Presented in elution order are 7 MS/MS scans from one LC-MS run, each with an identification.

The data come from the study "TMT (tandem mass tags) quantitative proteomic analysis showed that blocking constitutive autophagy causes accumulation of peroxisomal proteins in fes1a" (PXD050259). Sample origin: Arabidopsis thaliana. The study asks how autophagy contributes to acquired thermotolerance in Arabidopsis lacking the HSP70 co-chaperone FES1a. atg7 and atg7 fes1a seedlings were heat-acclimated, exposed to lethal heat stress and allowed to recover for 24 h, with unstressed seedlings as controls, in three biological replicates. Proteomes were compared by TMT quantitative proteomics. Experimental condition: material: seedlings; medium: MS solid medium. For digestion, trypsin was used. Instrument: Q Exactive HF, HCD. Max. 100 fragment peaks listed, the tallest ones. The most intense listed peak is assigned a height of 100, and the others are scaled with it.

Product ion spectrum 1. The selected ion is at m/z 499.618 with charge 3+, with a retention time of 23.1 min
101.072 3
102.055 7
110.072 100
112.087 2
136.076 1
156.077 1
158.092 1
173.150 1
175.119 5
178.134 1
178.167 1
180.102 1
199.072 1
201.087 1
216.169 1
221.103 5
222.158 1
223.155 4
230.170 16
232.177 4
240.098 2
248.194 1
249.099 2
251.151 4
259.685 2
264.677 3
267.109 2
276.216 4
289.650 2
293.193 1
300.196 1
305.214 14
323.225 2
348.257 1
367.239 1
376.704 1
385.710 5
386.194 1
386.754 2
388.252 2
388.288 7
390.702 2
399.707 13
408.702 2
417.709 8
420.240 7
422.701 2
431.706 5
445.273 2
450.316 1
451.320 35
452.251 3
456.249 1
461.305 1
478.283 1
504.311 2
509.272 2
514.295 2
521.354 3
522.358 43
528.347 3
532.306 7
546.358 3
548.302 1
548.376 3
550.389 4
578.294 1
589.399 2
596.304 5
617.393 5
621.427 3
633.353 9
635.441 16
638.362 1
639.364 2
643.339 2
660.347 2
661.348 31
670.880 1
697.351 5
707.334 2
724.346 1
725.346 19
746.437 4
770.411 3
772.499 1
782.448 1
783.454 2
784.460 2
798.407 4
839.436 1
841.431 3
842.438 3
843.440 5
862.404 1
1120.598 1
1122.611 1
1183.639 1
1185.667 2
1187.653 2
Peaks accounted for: 451.320 -> y1 | 522.358 -> y2 | 635.441 -> y3 | 772.499 -> y4 | 386.754 -> y4(2+) | 452.251 -> b1 | 509.272 -> b2 | 596.304 -> b3 | 725.346 -> b4 | 862.404 -> b5 | 431.706 -> b5(2+) | 514.295 -> y7-H2O(2+) | 445.273 -> b2-CH4SO | 532.306 -> b3-CH4SO | 578.294 -> b3-H2O | 661.348 -> b4-CH4SO | 707.334 -> b4-H2O | 798.407 -> b5-CH4SO | 422.701 -> b5-H2O(2+) | 697.351 -> a4 | 478.283 -> precursor-CH4SO(3+) | 223.155 -> internal-HL-CO | 249.099 -> internal-EH-H2O | 251.151 -> internal-HL | 267.109 -> internal-EH | 102.055 -> immonium E | 110.072 -> immonium H | 305.214 -> cleaved tag
Possible identities:
* (tmtpro)-M(ox)GSEHLAK(tmtpro)	99%
Bonds covered: 7 of 7; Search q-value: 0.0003

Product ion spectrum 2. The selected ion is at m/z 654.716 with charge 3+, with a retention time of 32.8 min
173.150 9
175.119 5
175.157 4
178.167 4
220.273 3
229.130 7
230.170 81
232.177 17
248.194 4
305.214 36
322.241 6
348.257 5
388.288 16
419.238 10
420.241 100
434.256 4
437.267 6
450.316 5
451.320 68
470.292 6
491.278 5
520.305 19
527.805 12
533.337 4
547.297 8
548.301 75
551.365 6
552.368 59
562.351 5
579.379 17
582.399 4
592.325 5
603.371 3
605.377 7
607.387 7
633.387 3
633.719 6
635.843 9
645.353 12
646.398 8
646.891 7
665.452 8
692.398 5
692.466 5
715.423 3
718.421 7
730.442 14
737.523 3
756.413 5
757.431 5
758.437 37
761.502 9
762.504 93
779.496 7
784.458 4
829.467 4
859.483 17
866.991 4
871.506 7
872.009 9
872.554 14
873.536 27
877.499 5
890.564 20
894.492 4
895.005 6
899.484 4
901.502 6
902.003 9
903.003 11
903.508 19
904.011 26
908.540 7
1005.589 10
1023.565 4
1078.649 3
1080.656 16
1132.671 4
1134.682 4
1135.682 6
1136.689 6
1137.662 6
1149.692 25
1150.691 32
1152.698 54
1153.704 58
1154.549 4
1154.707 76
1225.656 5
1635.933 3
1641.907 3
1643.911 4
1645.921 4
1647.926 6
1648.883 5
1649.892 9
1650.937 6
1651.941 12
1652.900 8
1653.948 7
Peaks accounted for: 451.320 -> y1 | 579.379 -> y2 | 692.466 -> y3 | 779.496 -> y4 | 908.540 -> y5 | 1023.565 -> y6 | 737.523 -> b1 | 470.292 -> b3(2+) | 527.805 -> b4(2+) | 592.325 -> b5(2+) | 635.843 -> b6(2+) | 756.413 -> b8(2+) | 562.351 -> y2-NH3 | 305.214 -> cleaved tag
Possible identities:
* (tmtpro)-K(tmtpro)SDDESLQK(tmtpro)	90%
Bonds covered: 7 of 8; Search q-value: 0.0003

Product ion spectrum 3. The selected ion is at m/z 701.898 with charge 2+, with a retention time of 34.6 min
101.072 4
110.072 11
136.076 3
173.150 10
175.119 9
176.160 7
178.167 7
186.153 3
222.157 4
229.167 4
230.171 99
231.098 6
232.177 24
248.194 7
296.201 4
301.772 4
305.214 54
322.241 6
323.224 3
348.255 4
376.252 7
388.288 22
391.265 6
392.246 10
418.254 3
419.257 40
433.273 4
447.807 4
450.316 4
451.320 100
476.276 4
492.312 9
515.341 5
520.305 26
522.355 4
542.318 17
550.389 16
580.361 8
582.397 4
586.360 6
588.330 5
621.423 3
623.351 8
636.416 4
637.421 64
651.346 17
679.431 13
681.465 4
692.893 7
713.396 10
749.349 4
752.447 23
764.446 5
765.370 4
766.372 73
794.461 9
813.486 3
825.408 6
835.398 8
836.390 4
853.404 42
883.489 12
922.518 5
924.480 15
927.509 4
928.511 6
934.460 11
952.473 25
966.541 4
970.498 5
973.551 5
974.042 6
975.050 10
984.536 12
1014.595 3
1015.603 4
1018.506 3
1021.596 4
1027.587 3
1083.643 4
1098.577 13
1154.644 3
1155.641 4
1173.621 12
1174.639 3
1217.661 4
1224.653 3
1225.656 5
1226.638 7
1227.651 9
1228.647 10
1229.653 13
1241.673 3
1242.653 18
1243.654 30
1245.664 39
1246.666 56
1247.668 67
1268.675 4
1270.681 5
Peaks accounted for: 451.320 -> y1 | 550.389 -> y2 | 637.421 -> y3 | 752.447 -> y4 | 883.489 -> y5 | 984.536 -> y6 | 419.257 -> b1 | 520.305 -> b2 | 651.346 -> b3 | 766.372 -> b4 | 853.404 -> b5 | 952.473 -> b6 | 749.349 -> b4-NH3 | 835.398 -> b5-H2O | 934.460 -> b6-H2O | 391.265 -> a1 | 492.312 -> a2 | 623.351 -> a3 | 825.408 -> a5 | 924.480 -> a6 | 692.893 -> precursor-H2O(2+) | 305.214 -> cleaved tag
Possible identities:
* (tmtpro)-NTMDSVK(tmtpro)	99%
Bonds covered: 6 of 6; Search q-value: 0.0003

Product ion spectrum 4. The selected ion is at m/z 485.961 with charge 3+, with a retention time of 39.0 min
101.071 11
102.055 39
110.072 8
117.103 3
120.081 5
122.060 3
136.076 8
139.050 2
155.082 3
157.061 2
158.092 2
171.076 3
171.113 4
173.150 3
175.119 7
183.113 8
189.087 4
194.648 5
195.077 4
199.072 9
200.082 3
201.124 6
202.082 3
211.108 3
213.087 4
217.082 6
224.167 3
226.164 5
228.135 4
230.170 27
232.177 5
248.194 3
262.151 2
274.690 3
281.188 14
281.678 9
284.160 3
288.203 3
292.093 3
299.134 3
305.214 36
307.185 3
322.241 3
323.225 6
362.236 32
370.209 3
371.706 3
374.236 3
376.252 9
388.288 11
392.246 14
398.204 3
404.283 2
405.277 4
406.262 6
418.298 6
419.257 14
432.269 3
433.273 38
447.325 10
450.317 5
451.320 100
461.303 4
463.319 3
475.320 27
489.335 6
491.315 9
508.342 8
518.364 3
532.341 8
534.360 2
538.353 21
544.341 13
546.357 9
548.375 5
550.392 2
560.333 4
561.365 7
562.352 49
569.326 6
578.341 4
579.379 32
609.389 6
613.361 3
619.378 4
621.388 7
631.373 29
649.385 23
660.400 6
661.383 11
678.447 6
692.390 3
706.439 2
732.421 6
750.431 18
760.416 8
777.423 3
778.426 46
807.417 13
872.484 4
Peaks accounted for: 451.320 -> y1 | 226.164 -> y1(2+) | 579.379 -> y2 | 678.447 -> y3 | 362.236 -> b1 | 475.320 -> b2 | 562.352 -> b3 | 649.385 -> b4 | 778.426 -> b5 | 561.365 -> y2-H2O | 281.678 -> y2-NH3(2+) | 544.341 -> b3-H2O | 631.373 -> b4-H2O | 760.416 -> b5-H2O | 447.325 -> a2 | 534.360 -> a3 | 621.388 -> a4 | 750.431 -> a5 | 101.071 -> immonium Q | 102.055 -> immonium E | 305.214 -> cleaved tag
Possible identities:
* (tmtpro)-GISSEVQK(tmtpro)	99%
Bonds covered: 7 of 7; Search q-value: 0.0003

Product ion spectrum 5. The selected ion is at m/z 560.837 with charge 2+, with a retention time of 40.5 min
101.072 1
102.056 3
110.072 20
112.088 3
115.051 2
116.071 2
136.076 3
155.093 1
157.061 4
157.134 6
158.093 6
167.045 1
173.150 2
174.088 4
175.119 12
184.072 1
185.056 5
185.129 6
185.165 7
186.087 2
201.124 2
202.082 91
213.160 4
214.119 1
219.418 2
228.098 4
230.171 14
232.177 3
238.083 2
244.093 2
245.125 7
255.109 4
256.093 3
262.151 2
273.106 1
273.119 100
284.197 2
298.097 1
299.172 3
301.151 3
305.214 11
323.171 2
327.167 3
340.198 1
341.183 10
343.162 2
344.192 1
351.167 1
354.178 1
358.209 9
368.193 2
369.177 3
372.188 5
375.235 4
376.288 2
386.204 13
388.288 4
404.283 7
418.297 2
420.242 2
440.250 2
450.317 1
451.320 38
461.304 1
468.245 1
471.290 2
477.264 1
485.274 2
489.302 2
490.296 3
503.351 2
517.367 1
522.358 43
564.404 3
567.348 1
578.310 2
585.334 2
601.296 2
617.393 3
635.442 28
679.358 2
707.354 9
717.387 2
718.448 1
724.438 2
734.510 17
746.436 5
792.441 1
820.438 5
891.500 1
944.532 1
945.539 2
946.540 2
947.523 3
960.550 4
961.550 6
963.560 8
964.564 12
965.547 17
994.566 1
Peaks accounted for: 175.119 -> y1 | 262.151 -> y2 | 375.235 -> y3 | 717.387 -> y6 | 404.283 -> b1 | 503.351 -> b2 | 617.393 -> b3 | 746.436 -> b4 | 158.093 -> y1-NH3 | 245.125 -> y2-NH3 | 358.209 -> y3-NH3 | 601.296 -> y5-NH3 | 301.151 -> y5-NH3(2+) | 376.288 -> a1 | 102.056 -> immonium E | 112.088 -> immonium R-NH3 | 305.214 -> cleaved tag
Possible identities:
* (tmtpro)-VVNELSR	90%
Bonds covered: 6 of 6; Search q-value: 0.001

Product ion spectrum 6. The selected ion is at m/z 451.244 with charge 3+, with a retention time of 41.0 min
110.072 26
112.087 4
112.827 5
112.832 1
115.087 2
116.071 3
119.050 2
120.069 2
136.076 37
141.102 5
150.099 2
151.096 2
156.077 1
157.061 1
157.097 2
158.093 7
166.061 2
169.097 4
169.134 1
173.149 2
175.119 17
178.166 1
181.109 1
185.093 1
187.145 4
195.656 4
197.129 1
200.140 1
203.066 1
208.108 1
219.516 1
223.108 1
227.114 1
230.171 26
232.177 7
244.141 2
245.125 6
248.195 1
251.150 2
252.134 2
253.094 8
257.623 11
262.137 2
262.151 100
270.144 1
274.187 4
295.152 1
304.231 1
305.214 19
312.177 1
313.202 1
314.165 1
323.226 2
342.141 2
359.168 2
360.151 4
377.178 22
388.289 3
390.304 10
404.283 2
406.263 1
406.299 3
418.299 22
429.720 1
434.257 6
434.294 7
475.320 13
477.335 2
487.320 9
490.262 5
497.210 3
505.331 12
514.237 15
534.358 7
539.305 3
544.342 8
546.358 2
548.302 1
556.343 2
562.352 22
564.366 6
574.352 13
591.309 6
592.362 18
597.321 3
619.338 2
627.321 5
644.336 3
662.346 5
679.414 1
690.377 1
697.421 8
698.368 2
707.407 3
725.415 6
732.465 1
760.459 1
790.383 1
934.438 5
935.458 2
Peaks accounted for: 175.119 -> y1 | 262.151 -> y2 | 377.178 -> y3 | 514.237 -> y4 | 257.623 -> y4(2+) | 627.321 -> y5 | 314.165 -> y5(2+) | 790.383 -> y6 | 934.438 -> y8 | 418.299 -> b1 | 475.320 -> b2 | 562.352 -> b3 | 725.415 -> b4 | 158.093 -> y1-NH3 | 244.141 -> y2-H2O | 245.125 -> y2-NH3 | 359.168 -> y3-H2O | 360.151 -> y3-NH3 | 497.210 -> y4-NH3 | 544.342 -> b3-H2O | 707.407 -> b4-H2O | 390.304 -> a1 | 534.358 -> a3 | 697.421 -> a4 | 203.066 -> internal-DS | 251.150 -> internal-IH | 253.094 -> internal-HD | 110.072 -> immonium H | 112.087 -> immonium R-NH3 | 136.076 -> immonium Y | 305.214 -> cleaved tag
Possible identities:
* (tmtpro)-IGSYIHDSR	90%
Bonds covered: 8 of 8; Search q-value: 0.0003

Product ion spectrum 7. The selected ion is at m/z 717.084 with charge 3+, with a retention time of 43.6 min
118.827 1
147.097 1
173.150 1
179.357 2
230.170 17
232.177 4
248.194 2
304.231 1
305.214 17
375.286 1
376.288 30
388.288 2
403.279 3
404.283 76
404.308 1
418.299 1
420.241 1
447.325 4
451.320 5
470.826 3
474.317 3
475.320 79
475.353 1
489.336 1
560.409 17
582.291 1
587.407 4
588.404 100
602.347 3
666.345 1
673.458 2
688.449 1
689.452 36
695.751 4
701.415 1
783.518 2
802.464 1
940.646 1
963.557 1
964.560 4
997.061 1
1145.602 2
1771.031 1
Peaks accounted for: 451.320 -> y1 | 940.646 -> y3 | 470.826 -> y3(2+) | 404.283 -> b1 | 666.345 -> b3 | 602.347 -> b3-CH4SO | 701.415 -> b4-CH4SO | 802.464 -> b5-CH4SO | 1145.602 -> b8-CH4SO | 376.288 -> a1 | 695.751 -> precursor-CH4SO(3+) | 305.214 -> cleaved tag
Possible identities:
* (tmtpro)-VM(ox)DVTVEDGK(tmtpro)K(tmtpro)	90%
Bonds covered: 4 of 10; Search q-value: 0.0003